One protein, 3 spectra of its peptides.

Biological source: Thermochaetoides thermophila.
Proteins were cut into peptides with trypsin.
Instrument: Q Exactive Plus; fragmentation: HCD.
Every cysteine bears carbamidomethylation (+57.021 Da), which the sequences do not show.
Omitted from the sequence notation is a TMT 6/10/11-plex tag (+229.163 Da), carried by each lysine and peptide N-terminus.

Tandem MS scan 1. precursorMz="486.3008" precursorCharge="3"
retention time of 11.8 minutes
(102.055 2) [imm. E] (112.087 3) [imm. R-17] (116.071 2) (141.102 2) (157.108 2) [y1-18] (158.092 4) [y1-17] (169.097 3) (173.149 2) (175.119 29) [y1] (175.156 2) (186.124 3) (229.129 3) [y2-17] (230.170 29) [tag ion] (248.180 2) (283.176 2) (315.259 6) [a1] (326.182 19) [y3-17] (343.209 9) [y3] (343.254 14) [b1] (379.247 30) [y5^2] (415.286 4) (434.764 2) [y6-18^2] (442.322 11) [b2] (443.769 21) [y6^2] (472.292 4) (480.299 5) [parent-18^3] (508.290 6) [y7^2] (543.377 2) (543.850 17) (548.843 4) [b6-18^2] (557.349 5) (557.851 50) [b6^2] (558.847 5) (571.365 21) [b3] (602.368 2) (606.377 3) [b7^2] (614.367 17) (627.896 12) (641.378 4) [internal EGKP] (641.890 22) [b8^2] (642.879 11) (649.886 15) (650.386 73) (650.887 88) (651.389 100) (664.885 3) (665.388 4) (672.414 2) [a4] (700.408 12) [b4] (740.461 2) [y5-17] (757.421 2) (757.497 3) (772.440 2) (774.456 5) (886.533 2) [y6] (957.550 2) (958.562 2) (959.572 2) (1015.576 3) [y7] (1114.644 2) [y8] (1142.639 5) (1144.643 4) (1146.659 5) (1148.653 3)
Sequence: LVEEGKPAR
How sure: 0.99

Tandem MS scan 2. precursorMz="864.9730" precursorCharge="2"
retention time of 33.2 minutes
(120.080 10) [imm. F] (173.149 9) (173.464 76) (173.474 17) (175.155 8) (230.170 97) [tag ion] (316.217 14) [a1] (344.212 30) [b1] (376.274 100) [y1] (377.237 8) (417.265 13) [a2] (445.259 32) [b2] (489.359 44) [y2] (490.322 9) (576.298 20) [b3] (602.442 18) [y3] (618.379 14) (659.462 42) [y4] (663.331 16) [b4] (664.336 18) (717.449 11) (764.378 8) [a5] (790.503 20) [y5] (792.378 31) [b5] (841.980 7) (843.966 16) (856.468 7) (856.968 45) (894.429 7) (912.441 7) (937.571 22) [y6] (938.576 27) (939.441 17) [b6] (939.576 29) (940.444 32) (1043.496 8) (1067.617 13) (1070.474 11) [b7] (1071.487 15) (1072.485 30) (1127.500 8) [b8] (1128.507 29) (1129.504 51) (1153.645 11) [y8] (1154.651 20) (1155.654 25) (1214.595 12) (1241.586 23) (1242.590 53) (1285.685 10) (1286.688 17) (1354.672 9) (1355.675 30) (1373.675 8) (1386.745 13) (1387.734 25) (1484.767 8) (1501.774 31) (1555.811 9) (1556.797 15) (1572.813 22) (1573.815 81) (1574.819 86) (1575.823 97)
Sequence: NTMSEFMGLIK
How sure: 0.99

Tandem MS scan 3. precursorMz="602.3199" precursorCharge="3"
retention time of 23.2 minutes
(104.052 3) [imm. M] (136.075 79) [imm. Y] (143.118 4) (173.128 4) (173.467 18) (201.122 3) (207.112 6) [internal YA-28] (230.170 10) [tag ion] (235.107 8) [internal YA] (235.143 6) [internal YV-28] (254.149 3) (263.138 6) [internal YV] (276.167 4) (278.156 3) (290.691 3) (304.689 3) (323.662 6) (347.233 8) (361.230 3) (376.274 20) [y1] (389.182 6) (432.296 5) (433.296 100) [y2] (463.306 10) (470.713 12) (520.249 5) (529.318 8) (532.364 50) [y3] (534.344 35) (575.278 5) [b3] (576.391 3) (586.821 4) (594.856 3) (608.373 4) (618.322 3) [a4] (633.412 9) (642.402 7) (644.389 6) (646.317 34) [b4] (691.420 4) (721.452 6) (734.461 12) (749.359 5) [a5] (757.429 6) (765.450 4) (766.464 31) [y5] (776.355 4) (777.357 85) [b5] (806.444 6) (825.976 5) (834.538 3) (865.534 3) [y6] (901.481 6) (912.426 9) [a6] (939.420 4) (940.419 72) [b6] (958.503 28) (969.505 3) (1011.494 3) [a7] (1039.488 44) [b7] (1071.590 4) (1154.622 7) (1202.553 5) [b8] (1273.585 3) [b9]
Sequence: QGCAMYVYAVGK
How sure: 0.99
Likely co-fragmented peptide: EGIIDGSGITVTGK (3+, m/z 602.35): b3 529.318, y3 534.344, y4 633.412, b4 642.402, y5 734.461, b5 757.429, b7 901.481, b8 958.503, b9 1071.590

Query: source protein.
homogentisate 1,2-dioxygenase (CTHT_0044520, G0S946, Chaetomium thermophilum).

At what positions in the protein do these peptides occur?
QGCAMYVYAVGK (139-150), LVEEGKPAR (203-211), NTMSEFMGLIK (357-367).

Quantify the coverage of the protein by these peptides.
32 of the 471 residues, or 7%.